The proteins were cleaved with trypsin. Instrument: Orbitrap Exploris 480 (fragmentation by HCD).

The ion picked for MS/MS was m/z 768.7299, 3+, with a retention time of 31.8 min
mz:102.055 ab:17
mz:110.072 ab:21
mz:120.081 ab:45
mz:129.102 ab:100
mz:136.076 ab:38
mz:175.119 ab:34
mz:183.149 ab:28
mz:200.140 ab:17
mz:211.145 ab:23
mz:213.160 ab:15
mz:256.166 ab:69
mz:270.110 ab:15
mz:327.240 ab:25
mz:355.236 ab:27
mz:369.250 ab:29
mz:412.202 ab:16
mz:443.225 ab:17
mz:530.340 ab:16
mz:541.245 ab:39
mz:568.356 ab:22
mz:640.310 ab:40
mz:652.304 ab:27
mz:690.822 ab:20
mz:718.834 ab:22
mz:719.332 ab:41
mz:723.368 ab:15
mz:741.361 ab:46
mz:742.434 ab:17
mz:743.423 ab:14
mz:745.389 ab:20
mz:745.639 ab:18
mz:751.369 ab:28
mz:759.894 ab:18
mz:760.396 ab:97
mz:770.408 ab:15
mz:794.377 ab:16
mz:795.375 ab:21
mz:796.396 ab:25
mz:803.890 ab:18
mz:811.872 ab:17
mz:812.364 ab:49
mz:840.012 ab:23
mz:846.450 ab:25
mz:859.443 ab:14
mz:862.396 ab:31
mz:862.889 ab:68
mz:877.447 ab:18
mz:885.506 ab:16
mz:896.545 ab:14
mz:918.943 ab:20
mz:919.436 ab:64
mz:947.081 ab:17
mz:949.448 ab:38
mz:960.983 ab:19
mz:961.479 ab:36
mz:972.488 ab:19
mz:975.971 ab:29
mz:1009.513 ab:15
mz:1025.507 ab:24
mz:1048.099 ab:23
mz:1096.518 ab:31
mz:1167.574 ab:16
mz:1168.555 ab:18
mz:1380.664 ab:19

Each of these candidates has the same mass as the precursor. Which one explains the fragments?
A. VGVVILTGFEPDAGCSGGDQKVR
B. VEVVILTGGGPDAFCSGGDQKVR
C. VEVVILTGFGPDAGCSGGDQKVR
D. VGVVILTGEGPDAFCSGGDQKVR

D (VGVVILTGEGPDAFCSGGDQKVR). Match counts for b and y ions: 9 for A, 7 for B, 4 for C and 12 for D.

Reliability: almost certain, 99%
Ion assignments:
imm E	102.055
imm F	120.081
a2	129.102
y1	175.119
b3	256.166
int. GPD	270.110
a4	327.240
b4	355.236
int. GVVI	369.250
y4	530.340
y14^2	718.834
y16^2	811.872
y8	846.450
y17^2	862.396
y18^2	918.943
y9	949.448
y10	1096.518
y11	1167.574